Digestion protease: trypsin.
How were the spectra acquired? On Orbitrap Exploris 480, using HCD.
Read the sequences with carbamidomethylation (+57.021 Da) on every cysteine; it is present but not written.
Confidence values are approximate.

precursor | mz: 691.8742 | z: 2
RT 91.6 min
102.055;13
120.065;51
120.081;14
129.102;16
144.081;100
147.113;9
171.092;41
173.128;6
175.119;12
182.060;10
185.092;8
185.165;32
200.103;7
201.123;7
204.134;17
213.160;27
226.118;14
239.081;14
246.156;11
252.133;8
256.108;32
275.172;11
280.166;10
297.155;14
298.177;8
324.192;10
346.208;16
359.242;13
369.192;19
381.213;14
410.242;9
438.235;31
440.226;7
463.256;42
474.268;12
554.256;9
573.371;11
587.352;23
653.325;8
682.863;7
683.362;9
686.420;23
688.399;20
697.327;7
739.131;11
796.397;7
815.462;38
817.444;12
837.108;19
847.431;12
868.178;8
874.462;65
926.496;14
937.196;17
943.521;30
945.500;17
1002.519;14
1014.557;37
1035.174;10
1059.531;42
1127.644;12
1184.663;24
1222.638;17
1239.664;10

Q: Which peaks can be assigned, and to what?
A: 175.12 = y1, 246.16 = y2, 359.24 = y3, 573.37 = y5, 688.40 = y6, 817.44 = y7, 874.46 = y8, 945.50 = y9, 1002.52 = y10, 324.19 = b3, 381.21 = b4, 438.24 = b5, 410.24 = a5, 682.86 = parent-H2O++, 102.06 = E immonium, 683.36 = parent-H2O++ 13C

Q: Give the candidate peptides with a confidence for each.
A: (-17.03)-QLVGGAGEDTILAR (confidence 90%)